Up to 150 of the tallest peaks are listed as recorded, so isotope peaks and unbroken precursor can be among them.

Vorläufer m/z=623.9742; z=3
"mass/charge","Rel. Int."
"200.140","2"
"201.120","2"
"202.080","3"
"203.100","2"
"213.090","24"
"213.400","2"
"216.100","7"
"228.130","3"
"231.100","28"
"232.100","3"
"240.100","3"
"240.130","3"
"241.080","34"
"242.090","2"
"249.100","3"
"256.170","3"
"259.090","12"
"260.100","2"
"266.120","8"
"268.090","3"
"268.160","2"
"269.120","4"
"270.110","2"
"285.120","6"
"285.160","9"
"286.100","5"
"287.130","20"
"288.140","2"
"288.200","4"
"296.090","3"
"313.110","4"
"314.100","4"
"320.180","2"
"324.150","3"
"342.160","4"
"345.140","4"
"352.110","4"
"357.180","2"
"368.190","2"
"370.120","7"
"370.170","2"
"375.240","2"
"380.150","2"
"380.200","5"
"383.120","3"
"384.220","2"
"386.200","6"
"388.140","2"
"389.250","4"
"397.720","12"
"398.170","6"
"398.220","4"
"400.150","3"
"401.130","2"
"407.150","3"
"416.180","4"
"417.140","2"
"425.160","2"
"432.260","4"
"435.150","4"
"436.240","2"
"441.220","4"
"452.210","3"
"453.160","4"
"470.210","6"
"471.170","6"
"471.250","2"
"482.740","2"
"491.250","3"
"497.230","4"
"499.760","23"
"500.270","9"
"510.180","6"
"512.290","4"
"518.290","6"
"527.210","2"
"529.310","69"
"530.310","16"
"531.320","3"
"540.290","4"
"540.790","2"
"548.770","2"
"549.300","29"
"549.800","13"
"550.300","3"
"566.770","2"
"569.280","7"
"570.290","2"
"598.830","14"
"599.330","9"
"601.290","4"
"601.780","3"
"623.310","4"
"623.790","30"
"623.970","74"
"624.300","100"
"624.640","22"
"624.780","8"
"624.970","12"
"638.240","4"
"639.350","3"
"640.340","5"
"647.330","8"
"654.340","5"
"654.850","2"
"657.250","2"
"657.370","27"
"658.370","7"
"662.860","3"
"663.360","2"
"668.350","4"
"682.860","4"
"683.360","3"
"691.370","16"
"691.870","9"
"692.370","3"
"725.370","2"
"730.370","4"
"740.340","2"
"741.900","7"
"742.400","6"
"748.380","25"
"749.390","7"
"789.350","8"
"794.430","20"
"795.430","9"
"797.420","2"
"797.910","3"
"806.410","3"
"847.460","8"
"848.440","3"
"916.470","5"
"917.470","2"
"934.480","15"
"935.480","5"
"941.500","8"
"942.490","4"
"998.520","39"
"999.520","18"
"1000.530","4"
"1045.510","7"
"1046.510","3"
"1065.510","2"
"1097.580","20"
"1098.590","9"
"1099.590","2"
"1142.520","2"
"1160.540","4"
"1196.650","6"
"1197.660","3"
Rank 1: EEETGQVVGFHQPGSIR [99%]
Error: -0.5 ppm
Intensity explained: 47%
Precursor neutral mass: 1868.901 Da
Residues whose order the peaks leave open: I16-R17
Explained peaks:
- 231.100: a2+
- 241.080: b2-H2O+
- 259.090: b2+
- 288.200: y2+
- 320.180: y6-H2O++
- 370.120: b3-H2O+
- 370.170: int QPGS
- 375.240: y3+
- 388.140: b3+
- 397.720: y7++
- 398.220: y7++ 13C
- 416.180: int ETGQ
- 432.260: y4+
- 471.170: b4-H2O+
- 471.250: y8++
- 491.250: y9-NH3++
- 499.760: y9++
- 512.290: y5-NH3+
- 529.310: y5+
- 530.310: y5+ 13C
- 540.290: y10-H2O++
- 540.790: y10-H2O++ 13C
- 549.300: y10++
- 549.800: y10++ 13C
- 550.300: y10++ 13C2
- 598.830: y11++
- 599.330: y11++ 13C
- 639.350: y6-H2O+
- 640.340: y6-NH3+
- 654.340: y12-NH3++
- 657.250: b6-NH3+
- 657.370: y6+
- 658.370: y6+ 13C
- 662.860: y12++
- 663.360: y12++ 13C
- 682.860: y13-NH3++
- 683.360: y13-NH3++ 13C
- 691.370: y13++
- 691.870: y13++ 13C
- 692.370: y13++ 13C2
- 741.900: y14++
- 742.400: y14++ 13C
- 794.430: y7+
- 795.430: y7+ 13C
- 797.420: y15-H2O++
- 797.910: y15-NH3++
- 806.410: y15++
- 941.500: y8+
- 998.520: y9+
- 999.520: y9+ 13C
- 1000.530: y9+ 13C2
- 1097.580: y10+
- 1098.590: y10+ 13C
- 1099.590: y10+ 13C2
- 1196.650: y11+
- 1197.660: y11+ 13C

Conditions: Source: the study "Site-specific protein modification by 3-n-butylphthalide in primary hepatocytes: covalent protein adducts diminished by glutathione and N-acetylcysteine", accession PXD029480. The sample was prepared from Rattus norvegicus. For digestion, trypsin was used. Instrument = Q Exactive HF-X.